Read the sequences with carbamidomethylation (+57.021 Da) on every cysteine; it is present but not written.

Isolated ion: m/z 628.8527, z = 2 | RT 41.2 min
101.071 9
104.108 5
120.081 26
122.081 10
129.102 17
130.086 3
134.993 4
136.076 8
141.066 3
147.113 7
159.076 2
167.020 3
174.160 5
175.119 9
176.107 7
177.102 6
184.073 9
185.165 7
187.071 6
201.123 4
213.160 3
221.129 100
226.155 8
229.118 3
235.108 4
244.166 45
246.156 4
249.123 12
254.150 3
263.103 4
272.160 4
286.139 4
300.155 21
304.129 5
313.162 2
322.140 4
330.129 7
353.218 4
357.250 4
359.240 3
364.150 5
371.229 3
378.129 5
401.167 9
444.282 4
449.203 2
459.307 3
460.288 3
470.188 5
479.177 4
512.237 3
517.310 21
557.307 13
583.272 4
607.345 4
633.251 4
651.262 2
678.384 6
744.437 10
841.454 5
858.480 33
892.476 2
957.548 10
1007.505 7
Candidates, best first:
1. ADLVNNLGTIAR (0.99)
Formula: C53H93N17O18
Error: +1.9 ppm
Matched intensity: 24%
Backbone bonds with an ion: 9 of 11
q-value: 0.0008
Precursor neutral mass: 1255.691 Da
Labelled peaks: y1 175.119; y2 246.156; y3 359.240; y4 460.288; y5 517.310; y7 744.437; y8 858.480; y9 957.548; b2 187.071; b3 300.155; y8-NH3 841.454; a2 159.076; a3 272.160
Probable second peptide in the scan: TFDDVAYSIPK/2 at m/z 628.32, with y1 147.113; y2 244.166; b2 249.123; y3 357.250; b3 364.150; y4 444.282; b4 479.177; y5 607.345; y6 678.384; y8 892.476; y9 1007.505

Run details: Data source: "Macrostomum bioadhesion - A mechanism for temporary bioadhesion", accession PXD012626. Sample species: Macrostomum lignano. Recorded for this sample: strain: DV1. The enzyme used for digestion was trypsin. Fragmentation by HCD; spectra measured on Q Exactive.